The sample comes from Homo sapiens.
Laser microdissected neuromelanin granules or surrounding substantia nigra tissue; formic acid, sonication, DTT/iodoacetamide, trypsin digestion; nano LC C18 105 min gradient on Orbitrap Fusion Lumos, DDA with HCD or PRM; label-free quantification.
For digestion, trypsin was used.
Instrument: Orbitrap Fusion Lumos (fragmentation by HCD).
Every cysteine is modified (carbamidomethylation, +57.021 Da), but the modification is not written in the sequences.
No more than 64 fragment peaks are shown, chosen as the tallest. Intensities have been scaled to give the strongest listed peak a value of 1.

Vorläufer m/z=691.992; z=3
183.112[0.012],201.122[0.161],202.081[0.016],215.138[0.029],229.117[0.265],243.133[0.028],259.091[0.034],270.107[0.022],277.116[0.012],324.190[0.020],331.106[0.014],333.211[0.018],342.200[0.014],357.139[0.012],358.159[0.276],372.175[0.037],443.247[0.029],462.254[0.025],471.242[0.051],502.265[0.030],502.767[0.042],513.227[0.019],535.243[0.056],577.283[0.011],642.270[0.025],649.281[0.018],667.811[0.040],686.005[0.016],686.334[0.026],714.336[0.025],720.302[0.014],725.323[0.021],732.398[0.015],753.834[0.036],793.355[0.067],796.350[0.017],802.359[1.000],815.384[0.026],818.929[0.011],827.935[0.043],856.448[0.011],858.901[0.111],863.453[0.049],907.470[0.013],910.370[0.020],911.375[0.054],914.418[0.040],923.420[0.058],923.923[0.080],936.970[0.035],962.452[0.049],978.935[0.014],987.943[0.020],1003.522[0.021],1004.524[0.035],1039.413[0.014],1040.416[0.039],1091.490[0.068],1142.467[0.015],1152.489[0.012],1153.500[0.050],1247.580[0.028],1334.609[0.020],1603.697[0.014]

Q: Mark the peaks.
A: 333.211 -> y3, 462.254 -> y4, 577.283 -> y5, 714.336 -> y6, 815.384 -> y7, 962.452 -> y8, 1091.490 -> y9, 1247.580 -> y11, 1334.609 -> y12, 667.811 -> y12 2+, 725.323 -> y13 2+, 753.834 -> y14 2+, 802.359 -> y15 2+, 858.901 -> y16 2+, 923.420 -> y17 2+, 987.943 -> y18 2+, 229.117 -> b2, 358.159 -> b3, 471.242 -> b4, 793.355 -> y15-H2O 2+, 914.418 -> y17-H2O 2+, 978.935 -> y18-H2O 2+, 201.122 -> a2, 443.247 -> a4, 215.138 -> EL-CO internal, 243.133 -> EL internal, 259.091 -> EE internal, 270.107 -> PGD internal, 277.116 -> EF internal, 357.139 -> PGDS internal, 372.175 -> EEL internal, 513.227 -> PGDSGV internal, 923.923 -> y17 2+ isotope

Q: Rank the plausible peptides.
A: VEELPGDSGVEFTHDESVK, 0.99

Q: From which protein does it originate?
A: F-box only protein 2 (FBXO2, Q9UK22), residues 148 to 166.

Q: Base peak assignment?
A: m/z 802.359 = y15 2+; the last 15 residues (PGDSGVEFTHDESVK), charge 2+.